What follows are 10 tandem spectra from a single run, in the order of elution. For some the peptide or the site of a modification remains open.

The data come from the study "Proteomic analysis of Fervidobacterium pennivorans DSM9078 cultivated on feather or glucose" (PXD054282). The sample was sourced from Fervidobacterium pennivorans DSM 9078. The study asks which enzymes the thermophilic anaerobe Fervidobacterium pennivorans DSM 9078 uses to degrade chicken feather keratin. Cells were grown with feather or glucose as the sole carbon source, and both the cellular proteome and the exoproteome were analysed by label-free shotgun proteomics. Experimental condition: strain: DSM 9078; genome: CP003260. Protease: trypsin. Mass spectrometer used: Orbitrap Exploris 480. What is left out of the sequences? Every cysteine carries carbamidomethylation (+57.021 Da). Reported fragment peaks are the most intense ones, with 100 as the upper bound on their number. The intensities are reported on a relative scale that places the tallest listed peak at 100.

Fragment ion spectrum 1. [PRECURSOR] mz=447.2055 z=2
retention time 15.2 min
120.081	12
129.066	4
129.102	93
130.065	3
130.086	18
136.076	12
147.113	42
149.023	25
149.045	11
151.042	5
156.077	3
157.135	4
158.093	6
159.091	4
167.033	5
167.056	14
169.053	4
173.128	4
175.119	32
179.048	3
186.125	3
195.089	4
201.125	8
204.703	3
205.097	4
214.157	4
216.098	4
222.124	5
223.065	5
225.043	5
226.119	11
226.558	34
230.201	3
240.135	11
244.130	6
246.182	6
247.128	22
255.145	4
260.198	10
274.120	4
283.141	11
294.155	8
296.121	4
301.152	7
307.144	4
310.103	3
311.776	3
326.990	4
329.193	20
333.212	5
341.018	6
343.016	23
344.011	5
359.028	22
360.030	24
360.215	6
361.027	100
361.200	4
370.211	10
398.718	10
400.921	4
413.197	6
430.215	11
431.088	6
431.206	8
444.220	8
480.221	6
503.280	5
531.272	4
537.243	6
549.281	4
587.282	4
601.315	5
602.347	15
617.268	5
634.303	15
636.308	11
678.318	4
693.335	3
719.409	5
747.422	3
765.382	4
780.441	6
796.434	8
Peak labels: 147.11 = y1; 307.14 = y2; 549.28 = y4; 678.32 = y5; 216.10 = b2; 129.10 = y1-H2O; 130.09 = y1-NH3
Leading candidate: TNELECK
Posterior probability: 0.85
Could also be: none close
Calculated monoisotopic mass: 892.3960 Da; Precursor error: +0.5 ppm

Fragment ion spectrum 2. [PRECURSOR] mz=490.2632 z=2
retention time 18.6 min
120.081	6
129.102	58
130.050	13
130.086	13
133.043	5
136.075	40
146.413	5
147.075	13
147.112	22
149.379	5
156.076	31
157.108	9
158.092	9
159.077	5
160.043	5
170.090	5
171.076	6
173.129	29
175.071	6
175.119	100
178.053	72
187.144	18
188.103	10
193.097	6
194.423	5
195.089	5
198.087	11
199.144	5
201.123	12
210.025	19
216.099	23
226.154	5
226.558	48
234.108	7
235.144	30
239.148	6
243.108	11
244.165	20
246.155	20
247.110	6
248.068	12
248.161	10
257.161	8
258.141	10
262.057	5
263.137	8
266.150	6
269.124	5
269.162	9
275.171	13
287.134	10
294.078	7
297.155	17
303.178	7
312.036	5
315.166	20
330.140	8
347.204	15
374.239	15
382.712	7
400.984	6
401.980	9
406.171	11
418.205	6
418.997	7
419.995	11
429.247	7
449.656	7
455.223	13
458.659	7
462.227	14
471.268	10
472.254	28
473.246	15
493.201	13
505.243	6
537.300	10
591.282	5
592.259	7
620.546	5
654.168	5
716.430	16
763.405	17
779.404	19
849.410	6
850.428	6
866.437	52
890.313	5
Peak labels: 147.11 = y1; 275.17 = y2; 374.24 = y3; 537.30 = y4; 779.40 = y6; 866.44 = y7; 201.12 = b2; 315.17 = b3; 129.10 = y1-H2O; 130.09 = y1-NH3; 257.16 = y2-H2O; 258.14 = y2-NH3; 849.41 = y7-NH3; 297.16 = b3-H2O; 173.13 = a2; 330.14 = internal-SNQ; 406.17 = internal-NQY; 493.20 = internal-SNQY; 505.24 = internal-NQYV; 136.08 = imm. Y
Leading candidate: ISNQYVQK
Posterior probability: 0.99
Could also be: none close
Calculated monoisotopic mass: 978.5134 Da; Precursor error: -1.6 ppm

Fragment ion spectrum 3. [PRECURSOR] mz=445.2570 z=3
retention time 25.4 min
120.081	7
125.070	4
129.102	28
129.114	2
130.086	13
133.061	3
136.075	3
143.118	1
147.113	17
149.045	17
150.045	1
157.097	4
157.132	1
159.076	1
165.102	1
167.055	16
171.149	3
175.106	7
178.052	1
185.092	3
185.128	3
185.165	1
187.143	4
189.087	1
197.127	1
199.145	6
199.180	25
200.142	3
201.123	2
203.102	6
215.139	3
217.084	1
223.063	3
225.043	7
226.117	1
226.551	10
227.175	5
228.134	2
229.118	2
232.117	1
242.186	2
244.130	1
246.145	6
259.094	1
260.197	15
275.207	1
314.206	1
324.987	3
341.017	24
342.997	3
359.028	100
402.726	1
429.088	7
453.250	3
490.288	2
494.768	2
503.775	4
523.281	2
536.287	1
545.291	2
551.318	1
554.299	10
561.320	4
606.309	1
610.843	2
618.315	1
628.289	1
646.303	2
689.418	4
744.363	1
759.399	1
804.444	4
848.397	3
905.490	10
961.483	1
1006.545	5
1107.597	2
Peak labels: 147.11 = y1; 260.20 = y2; 490.29 = y4; 561.32 = y5; 689.42 = y6; 804.44 = y7; 402.73 = y7++; 905.49 = y8; 453.25 = y8++; 1006.55 = y9; 503.78 = y9++; 1107.60 = y10; 554.30 = y10++; 610.84 = y11++; 227.18 = b2; 129.10 = y1-H2O; 130.09 = y1-NH3; 242.19 = y2-H2O; 494.77 = y9-H2O++; 545.29 = y10-H2O++; 199.18 = a2
Leading candidate: IITTTDKATELK
Posterior probability: 0.99
Could also be: none close
Calculated monoisotopic mass: 1332.7500 Da; Precursor error: -0.7 ppm

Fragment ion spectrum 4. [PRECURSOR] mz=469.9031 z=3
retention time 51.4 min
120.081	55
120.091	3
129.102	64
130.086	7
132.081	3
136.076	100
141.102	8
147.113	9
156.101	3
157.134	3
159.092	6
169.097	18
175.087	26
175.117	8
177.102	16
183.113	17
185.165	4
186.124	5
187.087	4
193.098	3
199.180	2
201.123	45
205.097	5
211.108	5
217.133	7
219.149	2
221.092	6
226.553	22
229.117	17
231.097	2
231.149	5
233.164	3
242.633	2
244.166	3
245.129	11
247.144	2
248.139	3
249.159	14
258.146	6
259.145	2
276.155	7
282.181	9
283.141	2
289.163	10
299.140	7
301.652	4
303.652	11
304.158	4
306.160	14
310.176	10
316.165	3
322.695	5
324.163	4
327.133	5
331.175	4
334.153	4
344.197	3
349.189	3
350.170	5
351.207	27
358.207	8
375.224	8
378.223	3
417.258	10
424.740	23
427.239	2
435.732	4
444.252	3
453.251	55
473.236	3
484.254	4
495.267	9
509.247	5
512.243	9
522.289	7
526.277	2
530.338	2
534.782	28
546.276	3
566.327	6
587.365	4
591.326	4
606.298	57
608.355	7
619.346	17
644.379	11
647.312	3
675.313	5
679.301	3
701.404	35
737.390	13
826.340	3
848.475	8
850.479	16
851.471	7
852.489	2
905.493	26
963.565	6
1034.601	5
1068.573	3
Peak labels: 147.11 = y1; 276.16 = y2; 375.22 = y3; 522.29 = y4; 619.35 = y5; 310.18 = y5++; 186.12 = b2; 349.19 = b3; 675.31 = b5; 129.10 = y1-H2O; 130.09 = y1-NH3; 258.15 = y2-H2O; 169.10 = b2-NH3; 331.18 = b3-H2O; 344.20 = internal-PFV; 473.24 = internal-PFVE; 120.08 = imm. F; 136.08 = imm. Y
Leading candidate: GKYYYNPFVEK
Posterior probability: 0.99
Could also be: none close
Calculated monoisotopic mass: 1406.6871 Da; Precursor error: +0.3 ppm
Likely interfering peptide: EVLYGFGGGIKGGR (3+, m/z 470.59): 175.12 = y1; 229.12 = b2; 289.16 = y3; 417.26 = y4; 530.34 = y5; 587.37 = y6; 644.38 = y7; 701.40 = y8; 848.48 = y9; 905.49 = y10

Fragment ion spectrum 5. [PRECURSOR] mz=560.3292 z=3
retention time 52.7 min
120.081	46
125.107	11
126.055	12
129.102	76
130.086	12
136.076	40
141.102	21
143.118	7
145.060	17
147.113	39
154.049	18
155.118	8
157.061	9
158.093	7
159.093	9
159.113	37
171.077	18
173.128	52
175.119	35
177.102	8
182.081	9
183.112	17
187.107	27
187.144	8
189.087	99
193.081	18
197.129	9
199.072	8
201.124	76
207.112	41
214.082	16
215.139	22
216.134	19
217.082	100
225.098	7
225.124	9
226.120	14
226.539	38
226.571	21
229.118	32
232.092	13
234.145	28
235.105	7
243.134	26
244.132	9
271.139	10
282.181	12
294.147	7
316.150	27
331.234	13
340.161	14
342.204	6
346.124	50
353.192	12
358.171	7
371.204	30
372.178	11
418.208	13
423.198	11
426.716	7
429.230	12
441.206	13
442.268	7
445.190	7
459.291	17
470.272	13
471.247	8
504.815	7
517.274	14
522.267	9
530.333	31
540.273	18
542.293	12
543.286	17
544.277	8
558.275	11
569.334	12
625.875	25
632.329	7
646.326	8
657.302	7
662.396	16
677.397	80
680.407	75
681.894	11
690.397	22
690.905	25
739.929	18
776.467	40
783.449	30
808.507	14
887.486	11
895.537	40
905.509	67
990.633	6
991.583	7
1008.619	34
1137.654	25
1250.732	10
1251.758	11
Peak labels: 147.11 = y1; 234.15 = y2; 371.20 = y3; 470.27 = y4; 680.41 = y6; 808.51 = y7; 895.54 = y8; 1008.62 = y9; 504.82 = y9++; 1137.65 = y10; 569.33 = y10++; 1250.73 = y11; 625.88 = y11++; 690.40 = y12++; 739.93 = y13++; 783.45 = y14++; 201.12 = b2; 429.23 = b4; 129.10 = y1-H2O; 130.09 = y1-NH3; 216.13 = y2-H2O; 353.19 = y3-H2O; 177.10 = y3-H2O++; 662.40 = y6-H2O; 991.58 = y9-NH3; 183.11 = b2-H2O; 282.18 = b3-H2O; 173.13 = a2; 316.15 = internal-SVE; 342.20 = internal-VEL; 372.18 = internal-ELE; 471.25 = internal-VELE; 690.91 = y12++ isotope
Leading candidate: LSVELELSKPIVHSK
Posterior probability: 0.99
Could also be: none close
Calculated monoisotopic mass: 1677.9665 Da; Precursor error: -0.4 ppm
Likely interfering peptide: SEEVFAQALK (2+, m/z 561.30): 217.08 = b2; 331.23 = y3; 346.12 = b3; 445.19 = b4; 459.29 = y4; 530.33 = y5; 677.40 = y6; 776.47 = y7; 905.51 = y8

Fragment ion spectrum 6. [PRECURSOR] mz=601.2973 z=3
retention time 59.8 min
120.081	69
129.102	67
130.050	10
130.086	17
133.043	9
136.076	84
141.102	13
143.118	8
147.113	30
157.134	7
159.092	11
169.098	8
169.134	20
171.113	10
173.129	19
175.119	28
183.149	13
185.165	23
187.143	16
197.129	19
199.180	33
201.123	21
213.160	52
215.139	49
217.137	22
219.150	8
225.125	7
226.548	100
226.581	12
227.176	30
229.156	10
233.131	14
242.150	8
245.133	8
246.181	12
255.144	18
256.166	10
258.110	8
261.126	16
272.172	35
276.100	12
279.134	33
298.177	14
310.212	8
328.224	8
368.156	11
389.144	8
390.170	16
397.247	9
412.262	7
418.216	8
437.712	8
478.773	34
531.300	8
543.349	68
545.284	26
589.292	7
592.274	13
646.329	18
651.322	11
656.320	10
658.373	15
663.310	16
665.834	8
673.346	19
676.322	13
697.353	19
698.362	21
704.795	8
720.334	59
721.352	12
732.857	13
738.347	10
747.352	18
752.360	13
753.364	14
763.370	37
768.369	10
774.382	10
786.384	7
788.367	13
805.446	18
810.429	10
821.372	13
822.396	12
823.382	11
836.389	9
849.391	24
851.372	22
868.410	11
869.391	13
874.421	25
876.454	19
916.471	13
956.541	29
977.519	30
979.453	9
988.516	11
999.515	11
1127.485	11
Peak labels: 147.11 = y1; 246.18 = y2; 543.35 = y5; 658.37 = y6; 805.45 = y7; 738.35 = b7; 869.39 = b8; 129.10 = y1-H2O; 130.09 = y1-NH3; 229.16 = y2-NH3; 916.47 = y8-NH3; 656.32 = y12-H2O++; 721.35 = y13-NH3++; 225.13 = b2-H2O; 592.27 = b5-H2O; 663.31 = b6-H2O; 720.33 = b7-H2O; 851.37 = b8-H2O; 1127.49 = b10-NH3; 215.14 = a2; 298.18 = internal-PSI; 368.16 = internal-TEH; 397.25 = internal-PSIV; 120.08 = imm. F
Leading candidate: ELTEHAGMQFDPSIVK
Posterior probability: 0.90
Could also be: none close
Calculated monoisotopic mass: 1800.8716 Da; Precursor error: -0.9 ppm

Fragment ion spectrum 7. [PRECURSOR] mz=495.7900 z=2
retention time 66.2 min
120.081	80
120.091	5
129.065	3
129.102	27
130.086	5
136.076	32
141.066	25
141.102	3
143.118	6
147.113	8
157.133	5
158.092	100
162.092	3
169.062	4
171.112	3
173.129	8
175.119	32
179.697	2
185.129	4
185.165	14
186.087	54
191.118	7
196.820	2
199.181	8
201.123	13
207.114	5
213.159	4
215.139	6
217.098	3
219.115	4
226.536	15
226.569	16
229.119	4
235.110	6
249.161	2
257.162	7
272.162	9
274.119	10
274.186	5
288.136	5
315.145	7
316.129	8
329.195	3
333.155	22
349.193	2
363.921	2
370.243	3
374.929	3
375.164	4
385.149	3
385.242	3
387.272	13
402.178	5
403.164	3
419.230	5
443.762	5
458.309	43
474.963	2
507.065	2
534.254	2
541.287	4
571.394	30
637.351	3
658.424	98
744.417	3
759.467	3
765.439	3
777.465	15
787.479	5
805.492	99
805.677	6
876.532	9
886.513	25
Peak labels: 175.12 = y1; 274.19 = y2; 387.27 = y3; 458.31 = y4; 571.39 = y5; 658.42 = y6; 805.49 = y7; 876.53 = y8; 186.09 = b2; 333.16 = b3; 257.16 = y2-NH3; 370.24 = y3-NH3; 787.48 = y7-H2O; 169.06 = b2-NH3; 315.15 = b3-H2O; 316.13 = b3-NH3; 402.18 = b4-H2O; 403.16 = b4-NH3; 158.09 = a2; 157.13 = internal-IA-CO; 173.13 = internal-SI-CO; 185.13 = internal-IA; 185.17 = internal-IV-CO; 191.12 = internal-AF-CO; 201.12 = internal-SI; 213.16 = internal-IV; 219.12 = internal-AF; 272.16 = internal-SIA; 385.24 = internal-SIAI; 419.23 = internal-AFSI; 120.08 = imm. F
Leading candidate: NAFSIAIVR
Posterior probability: 0.99
Could also be: none close
Calculated monoisotopic mass: 989.5658 Da; Precursor error: -0.4 ppm

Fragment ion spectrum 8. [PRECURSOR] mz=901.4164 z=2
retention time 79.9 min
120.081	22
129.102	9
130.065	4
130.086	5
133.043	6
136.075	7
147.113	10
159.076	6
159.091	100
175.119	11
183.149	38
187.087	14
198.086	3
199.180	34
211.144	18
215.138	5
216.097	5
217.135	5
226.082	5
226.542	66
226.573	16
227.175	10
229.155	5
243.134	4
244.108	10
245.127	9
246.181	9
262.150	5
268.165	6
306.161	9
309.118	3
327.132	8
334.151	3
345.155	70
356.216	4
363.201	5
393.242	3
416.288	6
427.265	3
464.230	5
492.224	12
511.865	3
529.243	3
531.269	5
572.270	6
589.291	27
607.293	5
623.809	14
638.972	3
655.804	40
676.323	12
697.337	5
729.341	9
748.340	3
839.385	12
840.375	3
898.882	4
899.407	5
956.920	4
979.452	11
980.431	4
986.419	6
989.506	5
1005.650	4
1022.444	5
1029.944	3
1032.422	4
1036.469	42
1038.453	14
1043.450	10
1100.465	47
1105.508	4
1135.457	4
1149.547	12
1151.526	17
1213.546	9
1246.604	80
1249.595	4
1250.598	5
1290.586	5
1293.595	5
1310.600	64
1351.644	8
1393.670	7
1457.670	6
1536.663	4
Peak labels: 175.12 = y1; 262.15 = y2; 363.20 = y3; 589.29 = y5; 676.32 = y6; 839.39 = y7; 986.42 = y8; 1043.45 = y9; 1100.47 = y10; 655.80 = y12++; 1457.67 = y13; 729.34 = y13++; 159.08 = b2; 345.16 = b3; 492.22 = b4; 1213.55 = b11; 1310.60 = b12; 245.13 = y2-NH3; 572.27 = y5-NH3; 979.45 = y9-CH4SO; 1036.47 = y10-CH4SO; 1149.55 = y11-CH4SO; 1246.60 = y12-CH4SO; 1293.60 = y12-NH3; 623.81 = y12-CH4SO++; 1393.67 = y13-CH4SO; 697.34 = y13-CH4SO++; 464.23 = a4; 183.15 = internal-PI-CO; 211.14 = internal-PI; 244.11 = internal-GW; 268.17 = internal-PIG; 120.08 = imm. F; 136.08 = imm. Y; 159.09 = imm. W
Leading candidate: TGWFPIGGM(+15.99)YSPETSR
Posterior probability: 0.99
Could also be: none close
Calculated monoisotopic mass: 1800.8141 Da; Precursor error: +2.3 ppm

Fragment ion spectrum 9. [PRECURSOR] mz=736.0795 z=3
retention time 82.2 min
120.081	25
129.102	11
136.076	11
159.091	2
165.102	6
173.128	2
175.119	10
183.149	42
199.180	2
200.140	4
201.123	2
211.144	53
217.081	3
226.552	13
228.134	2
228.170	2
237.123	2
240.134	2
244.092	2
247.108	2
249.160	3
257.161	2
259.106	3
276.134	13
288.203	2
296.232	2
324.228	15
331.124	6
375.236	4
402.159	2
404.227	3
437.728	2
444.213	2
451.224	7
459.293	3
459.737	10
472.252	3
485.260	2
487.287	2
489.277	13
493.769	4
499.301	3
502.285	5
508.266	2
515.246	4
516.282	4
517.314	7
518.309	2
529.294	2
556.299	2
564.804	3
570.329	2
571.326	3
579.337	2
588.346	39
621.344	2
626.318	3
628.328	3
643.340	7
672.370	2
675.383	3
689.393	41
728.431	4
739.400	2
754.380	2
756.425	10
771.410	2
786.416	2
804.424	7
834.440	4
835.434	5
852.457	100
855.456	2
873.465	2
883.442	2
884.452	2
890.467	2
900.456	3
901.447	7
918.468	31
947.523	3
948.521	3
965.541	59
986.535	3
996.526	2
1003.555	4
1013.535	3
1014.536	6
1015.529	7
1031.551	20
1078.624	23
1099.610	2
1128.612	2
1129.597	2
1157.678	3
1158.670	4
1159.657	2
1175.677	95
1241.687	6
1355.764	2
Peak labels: 175.12 = y1; 288.20 = y2; 375.24 = y3; 489.28 = y4; 689.39 = y6; 852.46 = y7; 965.54 = y8; 1078.62 = y9; 1175.68 = y10; 276.13 = b2; 404.23 = b3; 517.31 = b4; 588.35 = b5; 675.38 = b6; 804.42 = b7; 918.47 = b8; 459.74 = b8++; 1031.55 = b9; 516.28 = b9++; 1128.61 = b10; 564.80 = b10++; 1241.69 = b11; 621.34 = b11++; 472.25 = y4-NH3; 672.37 = y6-NH3; 834.44 = y7-H2O; 835.43 = y7-NH3; 947.52 = y8-H2O; 948.52 = y8-NH3; 579.34 = y10-H2O++; 259.11 = b2-NH3; 499.30 = b4-H2O; 571.33 = b5-NH3; 786.42 = b7-H2O; 900.46 = b8-H2O; 901.45 = b8-NH3; 451.22 = b8-NH3++; 1013.54 = b9-H2O; 890.47 = a8; 1003.56 = a9; 173.13 = internal-TV-CO; 183.15 = internal-IP-CO; 200.14 = internal-NI-CO; 201.12 = internal-TV; 211.14 = internal-IP; 217.08 = internal-SE; 228.13 = internal-NI; 244.09 = internal-EN; 257.16 = internal-QK; 324.23 = internal-IPL; 331.12 = internal-SEN; 402.16 = internal-ASEN; 120.08 = imm. F; 136.08 = imm. Y
Leading candidate: FQKLASENIPLIYTVNSLR
Posterior probability: 0.35
Could also be: FQKIASENLPLIYTVNSLR (0.30); FQKLASENLPLIYTVNSLR (0.30)
I/L variants: identical fragment masses.

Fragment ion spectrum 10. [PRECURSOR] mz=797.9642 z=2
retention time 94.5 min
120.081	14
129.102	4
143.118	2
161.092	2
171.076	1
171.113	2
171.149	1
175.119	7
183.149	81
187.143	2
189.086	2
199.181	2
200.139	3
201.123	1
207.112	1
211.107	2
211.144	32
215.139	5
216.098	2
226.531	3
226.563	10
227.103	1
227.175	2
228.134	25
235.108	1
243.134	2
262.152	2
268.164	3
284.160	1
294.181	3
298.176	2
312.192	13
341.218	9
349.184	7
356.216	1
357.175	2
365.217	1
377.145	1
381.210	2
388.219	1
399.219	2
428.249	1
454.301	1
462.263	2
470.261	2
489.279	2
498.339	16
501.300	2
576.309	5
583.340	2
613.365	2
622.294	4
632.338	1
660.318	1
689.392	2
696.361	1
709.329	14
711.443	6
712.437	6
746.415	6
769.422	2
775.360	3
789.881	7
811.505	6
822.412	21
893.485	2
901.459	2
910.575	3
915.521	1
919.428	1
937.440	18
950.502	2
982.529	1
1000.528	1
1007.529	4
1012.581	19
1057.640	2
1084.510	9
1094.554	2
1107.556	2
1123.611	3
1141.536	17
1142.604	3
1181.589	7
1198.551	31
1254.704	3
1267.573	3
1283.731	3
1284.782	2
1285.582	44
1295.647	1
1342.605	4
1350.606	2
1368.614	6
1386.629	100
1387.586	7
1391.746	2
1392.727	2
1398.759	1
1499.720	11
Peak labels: 388.22 = y4; 501.30 = y5; 711.44 = y7; 915.52 = y9; 1012.58 = y10; 1254.70 = y12; 228.13 = b2; 341.22 = b3; 454.30 = b4; 583.34 = b5; 129.10 = y1-H2O; 1123.61 = y11-H2O; 211.11 = b2-NH3; 200.14 = a2; 120.08 = imm. F
Leading candidate: LNIIEPGFPILGSPK
Posterior probability: 0.90
Could also be: none close
Calculated monoisotopic mass: 1593.9130 Da; Precursor error: +0.5 ppm